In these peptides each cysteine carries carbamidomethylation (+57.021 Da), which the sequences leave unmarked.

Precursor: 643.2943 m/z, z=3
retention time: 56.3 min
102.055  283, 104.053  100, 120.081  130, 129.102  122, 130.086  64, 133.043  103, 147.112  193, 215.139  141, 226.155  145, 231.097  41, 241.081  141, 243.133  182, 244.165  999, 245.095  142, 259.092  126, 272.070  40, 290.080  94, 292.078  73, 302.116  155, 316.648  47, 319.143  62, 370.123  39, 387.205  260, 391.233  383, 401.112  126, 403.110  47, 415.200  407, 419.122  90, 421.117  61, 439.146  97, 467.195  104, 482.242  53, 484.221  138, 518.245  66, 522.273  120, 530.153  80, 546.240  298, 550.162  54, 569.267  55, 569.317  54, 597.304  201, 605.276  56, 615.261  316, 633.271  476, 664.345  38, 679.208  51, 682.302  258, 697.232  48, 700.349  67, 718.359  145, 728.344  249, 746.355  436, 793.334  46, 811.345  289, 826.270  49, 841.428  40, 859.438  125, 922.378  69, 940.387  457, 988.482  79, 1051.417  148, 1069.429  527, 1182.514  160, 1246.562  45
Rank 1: PM(+15.99)GIMSILEEECMFPK
Confidence: probable, 90%
Competing matches: P(+15.99)MGIMSILEEECMFPK, unlikely, 10%
The doubt is over which residue is modified.
Molecular formula: C83H134N18O26S4 | Monoisotopic mass: 1926.8600 Da | Mass error: +0.6 ppm | Intensity explained: 90% | Bonds covered: 14 of 15 | Observed mass: 1926.861 Da | Residues the ladder does not order: P1-M2
Peak labels, taking the likeliest candidate:
102.055  283 <imm E>, 104.053  100 <imm M>, 120.081  130 <imm F>, 129.102  122 <y1-18>, 130.086  64 <y1-17>, 133.043  103 <imm C(cam)>, 147.112  193 <y1>, 215.139  141 <LE-28 internal>, 226.155  145 <y2-18>, 231.097  41 <EE-28 internal>, 241.081  141 <EE-18 internal>, 243.133  182 <LE internal>, 244.165  999 <y2>, 245.095  142 <b2>, 259.092  126 <EE internal>, 272.070  40 <EC-18 internal>, 290.080  94 <EC internal>, 292.078  73 <CM internal>, 302.116  155 <b3>, 316.648  47 <n/a>, 319.143  62 <n/a>, 370.123  39 <n/a>, 387.205  260 <a4>, 391.233  383 <y3>, 401.112  126 <EEC-18 internal>, 403.110  47 <ECM-18 internal>, 415.200  407 <b4>, 419.122  90 <EEC internal>, 421.117  61 <ECM internal>, 439.146  97 <CMF internal>, 467.195  104 <n/a>, 482.242  53 <b5-64>, 484.221  138 <n/a>, 518.245  66 <a5>, 522.273  120 <y4>, 530.153  80 <n/a>, 546.240  298 <b5>, 550.162  54 <EECM internal>, 569.267  55 <n/a>, 569.317  54 <n/a>, 597.304  201 <n/a>, 605.276  56 <a6>, 615.261  316 <b6-18>, 633.271  476 <b6>, 664.345  38 <n/a>, 679.208  51 <n/a>, 682.302  258 <y5>, 697.232  48 <n/a>, 700.349  67 <n/a>, 718.359  145 <a7>, 728.344  249 <b7-18>, 746.355  436 <b7>, 793.334  46 <y6-18>, 811.345  289 <y6>, 826.270  49 <n/a>, 841.428  40 <b8-18>, 859.438  125 <b8>, 922.378  69 <y7-18>, 940.387  457 <y7>, 988.482  79 <b9>, 1051.417  148 <y8-18>, 1069.429  527 <y8>, 1182.514  160 <y9>, 1246.562  45 <b11>

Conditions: Sample from Homo sapiens. Sample conditions: material: right atrium biopsy; clinical group: mitral valve regurgitation; fraction: 12. The digest was prepared with trypsin. Fragmentation: HCD; instrument: Q Exactive.